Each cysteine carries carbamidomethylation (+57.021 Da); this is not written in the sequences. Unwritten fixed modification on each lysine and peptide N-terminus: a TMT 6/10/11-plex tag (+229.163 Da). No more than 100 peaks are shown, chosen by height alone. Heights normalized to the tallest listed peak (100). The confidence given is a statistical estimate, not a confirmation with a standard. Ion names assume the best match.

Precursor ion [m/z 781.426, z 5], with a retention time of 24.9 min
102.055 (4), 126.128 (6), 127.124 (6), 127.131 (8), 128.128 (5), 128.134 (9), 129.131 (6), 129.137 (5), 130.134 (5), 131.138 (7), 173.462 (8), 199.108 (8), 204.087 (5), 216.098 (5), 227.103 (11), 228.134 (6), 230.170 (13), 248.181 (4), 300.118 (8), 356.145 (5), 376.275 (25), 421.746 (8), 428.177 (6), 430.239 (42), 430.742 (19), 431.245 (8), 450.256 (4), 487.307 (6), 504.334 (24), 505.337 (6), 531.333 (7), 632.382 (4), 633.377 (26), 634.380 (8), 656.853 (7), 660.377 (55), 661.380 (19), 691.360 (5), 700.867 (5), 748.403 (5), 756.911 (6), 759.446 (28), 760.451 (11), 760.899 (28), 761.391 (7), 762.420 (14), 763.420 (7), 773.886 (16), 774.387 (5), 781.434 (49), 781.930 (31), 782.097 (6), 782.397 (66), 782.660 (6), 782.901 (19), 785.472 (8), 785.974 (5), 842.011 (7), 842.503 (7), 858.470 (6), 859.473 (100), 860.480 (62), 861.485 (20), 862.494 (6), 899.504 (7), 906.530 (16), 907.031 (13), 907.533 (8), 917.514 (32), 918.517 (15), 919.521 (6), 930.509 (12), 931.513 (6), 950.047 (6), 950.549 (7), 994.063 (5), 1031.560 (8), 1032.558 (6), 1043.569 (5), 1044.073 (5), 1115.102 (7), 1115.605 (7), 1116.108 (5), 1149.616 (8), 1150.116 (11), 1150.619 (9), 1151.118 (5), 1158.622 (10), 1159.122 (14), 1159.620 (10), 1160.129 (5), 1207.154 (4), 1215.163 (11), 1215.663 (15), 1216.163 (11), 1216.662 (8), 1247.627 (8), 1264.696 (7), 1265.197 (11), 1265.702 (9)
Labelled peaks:
y1 +K: 376.275
y2 +Q: 504.334
y3 +E: 633.377
y4 +E: 762.420
y5 +P: 859.473
y5++: 430.239
y6 +A: 930.509
y7 +T: 1031.560
y9 +SE: 1247.627
b3 +SLT: 531.333
b4 +E: 660.377
b5 +V: 759.446
b7 +TG: 917.514
b11++: 785.472
b12++ +L: 842.011
b13++ +E: 906.530
b14++ +S: 950.047
b17++ +SQD: 1115.102
b18++ +S: 1158.622
b19++ +L: 1215.163
b20++ +V: 1264.696
y2-NH3: 487.307
b7-H2O: 899.504
b18-H2O++: 1149.616
a4: 632.382
internal-PT: 199.108
internal-SQ: 216.098
internal-PE: 227.103
internal-VQ: 228.134
internal-PEE: 356.145
E immonium: 102.055
cleaved tag: 230.170
reporter ion: 126.128
reporter ion: 127.124
reporter ion: 127.131
reporter ion: 128.128
reporter ion: 128.134
reporter ion: 129.131
reporter ion: 129.137
reporter ion: 130.134
reporter ion: 131.138
y5++ 13C: 430.742
y5++ 13C2: 431.245
y2 13C: 505.337
y3 13C: 634.380
b4 13C: 661.380
b5 13C: 760.451
y4 13C: 763.420
b11++ 13C: 785.974
y5 13C: 860.480
y5 13C2: 861.485
y5 13C3: 862.494
b13++ 13C: 907.031
b13++ 13C2: 907.533
b7 13C: 918.517
b7 13C2: 919.521
y6 13C: 931.513
b14++ 13C: 950.549
y7 13C: 1032.558
b17++ 13C: 1115.605
b17++ 13C2: 1116.108
b18-H2O++ 13C: 1150.116
b18-H2O++ 13C2: 1150.619
b18-H2O++ 13C3: 1151.118
b18++ 13C: 1159.122
b18++ 13C2: 1159.620
b18++ 13C3: 1160.129
b19++ 13C: 1215.663
b19++ 13C2: 1216.163
b19++ 13C3: 1216.662
b20++ 13C: 1265.197
b20++ 13C2: 1265.702
What it could be:
  SLTEVTGPPTKLESSQDSLVQSETAPEEQK - 0.90
Mods: only the fixed ones | Monoisotopic mass: 3902.0617 Da | Matched intensity: 74% | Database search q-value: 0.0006 | Protein match: Leucine-rich repeat-containing protein 37B (LRRC37B, Q96QE4) | Residues: 484-513 | Residues the ladder does not order: S1-T3, T6-G7, P8-K11, S15-D17, S22-E23

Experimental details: Biological source: Homo sapiens. Protease for the digest: trypsin. The measurements used Orbitrap Fusion as the mass spectrometer and HCD for fragmentation.